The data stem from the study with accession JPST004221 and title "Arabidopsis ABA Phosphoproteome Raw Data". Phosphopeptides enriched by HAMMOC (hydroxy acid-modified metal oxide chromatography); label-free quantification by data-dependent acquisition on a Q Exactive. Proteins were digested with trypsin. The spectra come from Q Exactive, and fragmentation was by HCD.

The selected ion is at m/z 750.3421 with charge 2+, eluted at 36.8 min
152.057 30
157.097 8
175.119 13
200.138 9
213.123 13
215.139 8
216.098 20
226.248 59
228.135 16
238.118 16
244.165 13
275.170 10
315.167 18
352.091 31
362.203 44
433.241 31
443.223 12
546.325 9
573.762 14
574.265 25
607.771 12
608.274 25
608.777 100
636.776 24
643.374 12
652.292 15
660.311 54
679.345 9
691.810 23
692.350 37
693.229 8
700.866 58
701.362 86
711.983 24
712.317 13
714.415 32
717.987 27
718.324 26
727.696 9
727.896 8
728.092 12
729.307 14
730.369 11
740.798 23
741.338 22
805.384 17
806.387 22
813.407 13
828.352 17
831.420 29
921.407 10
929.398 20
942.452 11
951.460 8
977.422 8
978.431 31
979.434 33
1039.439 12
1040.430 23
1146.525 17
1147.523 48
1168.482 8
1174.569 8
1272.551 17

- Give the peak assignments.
  275.170 = y2 +QK, 362.203 = y3 +S, 433.241 = y4 +A, 546.325 = y5 +L, 828.352 = y7 +S[Phospho]D, 929.398 = y8 +T, 1272.551 = y11 +SQQ, 636.776 = y11^2, 228.135 = b3 +GGI, 315.167 = b4 +S, 443.223 = b5 +Q, 730.369 = y7-98, 831.420 = y8-98, 1039.439 = y9-18, 1040.430 = y9-17, 1168.482 = y10-17, 1174.569 = y11-98, 200.138 = a3, 741.338 = p-18^2

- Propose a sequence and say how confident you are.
  GGISQQTS[Phospho]DLASQK (98%)

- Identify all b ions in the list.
  b3, b4 and b5.

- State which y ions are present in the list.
  y2, y3, y4, y5, y7, y8 and y11.

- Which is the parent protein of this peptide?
  Protein PAT1 homolog 2 (PAT1H2, Q94C98), residues 354 to 367; the same sequence is also encoded elsewhere (other genes: 3).

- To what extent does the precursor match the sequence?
  Since the calculated m/z is 750.3405, the error works out to +2.1 ppm.